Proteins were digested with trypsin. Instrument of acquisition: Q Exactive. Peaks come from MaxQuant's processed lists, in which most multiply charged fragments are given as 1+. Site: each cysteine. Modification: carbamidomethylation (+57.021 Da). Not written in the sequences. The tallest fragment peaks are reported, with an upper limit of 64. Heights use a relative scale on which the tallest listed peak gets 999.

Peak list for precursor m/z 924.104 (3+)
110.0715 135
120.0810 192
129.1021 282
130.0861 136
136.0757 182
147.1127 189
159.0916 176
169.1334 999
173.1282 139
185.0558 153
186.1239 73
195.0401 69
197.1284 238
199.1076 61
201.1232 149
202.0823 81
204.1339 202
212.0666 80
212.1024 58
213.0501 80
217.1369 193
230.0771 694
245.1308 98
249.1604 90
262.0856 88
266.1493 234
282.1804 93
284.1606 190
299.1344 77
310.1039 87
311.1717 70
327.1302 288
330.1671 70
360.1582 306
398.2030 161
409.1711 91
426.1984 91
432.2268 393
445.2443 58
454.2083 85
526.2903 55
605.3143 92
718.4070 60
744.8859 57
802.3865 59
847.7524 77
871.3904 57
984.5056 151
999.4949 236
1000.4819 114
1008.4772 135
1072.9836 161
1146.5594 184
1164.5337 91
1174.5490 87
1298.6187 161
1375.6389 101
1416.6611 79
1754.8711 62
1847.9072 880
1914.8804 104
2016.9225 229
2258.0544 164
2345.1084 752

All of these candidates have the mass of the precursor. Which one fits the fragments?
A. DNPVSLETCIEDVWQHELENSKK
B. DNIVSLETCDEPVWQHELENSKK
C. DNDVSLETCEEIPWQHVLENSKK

Candidate A. How many b and y ions match? 11 for A, 6 for B and 5 for C.

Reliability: 99%
Marked peaks:
110.0715,immonium H
129.1021,y1-H2O
130.0861,y1-NH3
147.1127,y1
159.0916,immonium W
202.0823,a2
212.0666,b2-H2O
213.0501,b2-NH3
230.0771,b2
266.1493,internal PVS-H2O
284.1606,internal PVS
299.1344,a3
310.1039,b3-NH3
311.1717,internal NPV
327.1302,b3
330.1671,internal SLE
398.2030,a4
409.1711,b4-NH3
426.1984,b4
526.2903,internal PVSLE
718.4070,y6
847.7524,y21 3+
984.5056,y8
1008.4772,y16 2+
1164.5337,y19-NH3 2+
1754.8711,y14
1914.8804,y15
2258.0544,y18
2345.1084,y19